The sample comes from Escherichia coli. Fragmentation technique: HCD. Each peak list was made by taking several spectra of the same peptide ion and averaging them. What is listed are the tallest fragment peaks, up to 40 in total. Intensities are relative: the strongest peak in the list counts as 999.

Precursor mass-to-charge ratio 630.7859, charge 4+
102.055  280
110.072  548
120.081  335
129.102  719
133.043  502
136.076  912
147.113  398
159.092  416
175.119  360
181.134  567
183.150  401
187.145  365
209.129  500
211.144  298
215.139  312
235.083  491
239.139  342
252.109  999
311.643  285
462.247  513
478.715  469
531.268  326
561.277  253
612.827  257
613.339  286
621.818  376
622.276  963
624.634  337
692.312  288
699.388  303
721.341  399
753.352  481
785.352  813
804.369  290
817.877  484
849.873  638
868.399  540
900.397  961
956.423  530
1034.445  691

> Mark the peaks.
102.055 -> imm(E) | 110.072 -> imm(H) | 120.081 -> imm(F) | 129.102 -> y1-H2O | 133.043 -> imm(C(cam)) | 147.113 -> y1 | 159.092 -> imm(W) | 183.150 -> int(PI-CO) | 211.144 -> int(PI) | 235.083 -> b2-NH3 | 252.109 -> b2 | 311.643 -> b5++ | 462.247 -> b4 | 561.277 -> y8++ | 622.276 -> b5 | 692.312 -> y10++ | 721.341 -> b6 | 753.352 -> y11-CH4SO++ | 785.352 -> y11++ | 817.877 -> y12-CH4SO++ | 849.873 -> y12++ | 868.399 -> y13-CH4SO++ | 900.397 -> y13++

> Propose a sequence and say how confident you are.
NHPIC(+57.02)VTEWM(+15.99)DEC(+57.02)RREPFK (near certain)

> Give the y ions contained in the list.
y1, y8, y10, y11, y12 and y13.

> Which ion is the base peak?
It is b2 at m/z 252.109: the first 2 residues (NH), charge 1+.

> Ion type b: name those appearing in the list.
b2, b4, b5 and b6.

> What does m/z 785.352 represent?
m/z 785.352 is due to y11++, that is, the last 11 residues (WMDECRREPFK), charge 2+.